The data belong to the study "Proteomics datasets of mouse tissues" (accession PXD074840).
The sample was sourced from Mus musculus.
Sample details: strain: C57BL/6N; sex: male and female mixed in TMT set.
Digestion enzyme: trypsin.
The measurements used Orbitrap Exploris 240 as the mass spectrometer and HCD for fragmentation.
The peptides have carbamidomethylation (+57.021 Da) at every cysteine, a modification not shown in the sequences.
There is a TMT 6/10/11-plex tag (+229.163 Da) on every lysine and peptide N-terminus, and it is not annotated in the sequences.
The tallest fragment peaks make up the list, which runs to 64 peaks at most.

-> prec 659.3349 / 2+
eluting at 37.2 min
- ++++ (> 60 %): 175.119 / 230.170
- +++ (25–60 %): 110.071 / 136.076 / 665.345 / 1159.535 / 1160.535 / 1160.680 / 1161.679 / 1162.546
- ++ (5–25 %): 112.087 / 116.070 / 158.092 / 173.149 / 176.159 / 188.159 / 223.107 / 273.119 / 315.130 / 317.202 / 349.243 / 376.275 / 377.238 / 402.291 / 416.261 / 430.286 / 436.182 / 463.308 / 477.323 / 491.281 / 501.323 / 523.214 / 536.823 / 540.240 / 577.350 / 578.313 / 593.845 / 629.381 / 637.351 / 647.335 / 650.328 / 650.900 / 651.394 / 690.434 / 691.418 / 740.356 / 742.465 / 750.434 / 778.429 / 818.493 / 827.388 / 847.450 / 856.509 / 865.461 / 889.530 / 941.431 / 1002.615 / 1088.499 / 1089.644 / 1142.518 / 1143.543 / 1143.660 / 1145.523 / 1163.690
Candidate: FNSSISYDR
Match confidence: near certain, 99%
Calculated monoisotopic mass: 1316.6564 Da | Bonds covered: 7 of 8 | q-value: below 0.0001 | Residues whose order the peaks leave open: Y7-D8
What each peak is: 175.119 y1, 540.240 y4, 740.356 y6, 827.388 y7, 941.431 y8, 377.238 b1, 491.281 b2, 578.313 b3, 665.345 b4, 778.429 b5, 865.461 b6, 1143.543 b8, 158.092 y1-NH3, 273.119 y2-NH3, 436.182 y3-NH3, 523.214 y4-NH3, 647.335 b4-H2O, 847.450 b6-H2O, 349.243 a1, 637.351 a4, 750.434 a5, 650.328 prec-H2O^2, 112.087 R-NH3 immonium, 136.076 Y immonium, 230.170 whole tag
Looks chimeric with: SIAQLNSK [z=2] - 376.275 y1, 430.286 b2, 463.308 y2, 501.323 b3, 577.350 y3, 629.381 b4, 690.434 y4, 742.465 b5, 818.493 y5, 856.509 b6, 889.530 y6, 1002.615 y7